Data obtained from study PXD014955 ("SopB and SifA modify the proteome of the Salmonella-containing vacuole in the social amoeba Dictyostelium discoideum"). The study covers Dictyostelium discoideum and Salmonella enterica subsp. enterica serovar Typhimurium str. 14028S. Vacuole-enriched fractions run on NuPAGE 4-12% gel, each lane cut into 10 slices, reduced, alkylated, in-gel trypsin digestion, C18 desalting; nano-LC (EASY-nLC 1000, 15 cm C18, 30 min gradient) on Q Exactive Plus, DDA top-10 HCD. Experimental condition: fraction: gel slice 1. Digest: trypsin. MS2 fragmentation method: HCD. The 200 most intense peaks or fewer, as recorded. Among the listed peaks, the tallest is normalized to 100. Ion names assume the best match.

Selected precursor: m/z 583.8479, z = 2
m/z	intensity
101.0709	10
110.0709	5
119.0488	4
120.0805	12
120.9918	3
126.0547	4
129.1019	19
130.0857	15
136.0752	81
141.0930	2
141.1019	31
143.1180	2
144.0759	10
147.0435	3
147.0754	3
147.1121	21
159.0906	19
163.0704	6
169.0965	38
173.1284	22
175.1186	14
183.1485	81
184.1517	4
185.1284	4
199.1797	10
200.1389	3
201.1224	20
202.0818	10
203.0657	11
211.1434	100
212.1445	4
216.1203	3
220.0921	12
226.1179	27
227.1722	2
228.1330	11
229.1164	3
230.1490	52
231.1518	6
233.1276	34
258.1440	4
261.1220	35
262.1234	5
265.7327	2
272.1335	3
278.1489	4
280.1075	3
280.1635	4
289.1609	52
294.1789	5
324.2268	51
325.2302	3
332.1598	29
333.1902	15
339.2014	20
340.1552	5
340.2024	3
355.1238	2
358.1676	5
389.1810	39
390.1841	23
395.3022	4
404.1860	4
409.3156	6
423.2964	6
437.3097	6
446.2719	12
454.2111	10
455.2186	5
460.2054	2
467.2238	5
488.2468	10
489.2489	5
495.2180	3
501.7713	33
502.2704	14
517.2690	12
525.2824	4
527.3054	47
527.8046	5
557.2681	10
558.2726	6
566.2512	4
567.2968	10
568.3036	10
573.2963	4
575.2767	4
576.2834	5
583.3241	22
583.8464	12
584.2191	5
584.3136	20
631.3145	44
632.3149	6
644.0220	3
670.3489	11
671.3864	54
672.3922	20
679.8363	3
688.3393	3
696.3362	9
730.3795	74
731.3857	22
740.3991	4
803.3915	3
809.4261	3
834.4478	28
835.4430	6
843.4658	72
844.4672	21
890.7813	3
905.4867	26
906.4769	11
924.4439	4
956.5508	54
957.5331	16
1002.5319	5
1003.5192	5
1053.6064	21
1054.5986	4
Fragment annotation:
  175.1186 y1
  289.1609 y2
  404.1860 y3
  517.2690 y4
  631.3145 y5
  730.3795 y6
  843.4658 y7
  956.5508 y8
  1053.6064 y9
  527.3054 y9(2+)
  211.1434 b2
  324.2268 b3
  437.3097 b4
  272.1335 y2-NH3
  183.1485 a2
  409.3156 a4
  583.8464 p(2+)
  423.2964 internal-PLIV
  184.1517 a2+i
  212.1445 b2+i
  325.2302 b3+i
  527.8046 y9(2+)+i
  632.3149 y5+i
  731.3857 y6+i
  844.4672 y7+i
Proposed peptide: IPLIVNIDNR, 99%
Mods: none; Molecular formula: C52H91N15O15; Theoretical neutral mass: 1165.6819 Da; Precursor error: -0.6 ppm; Backbone bonds with an ion: 9 of 9; Taxon: Dictyostelium discoideum; Neutral mass: 1165.681 Da; Stretches of unproven order: none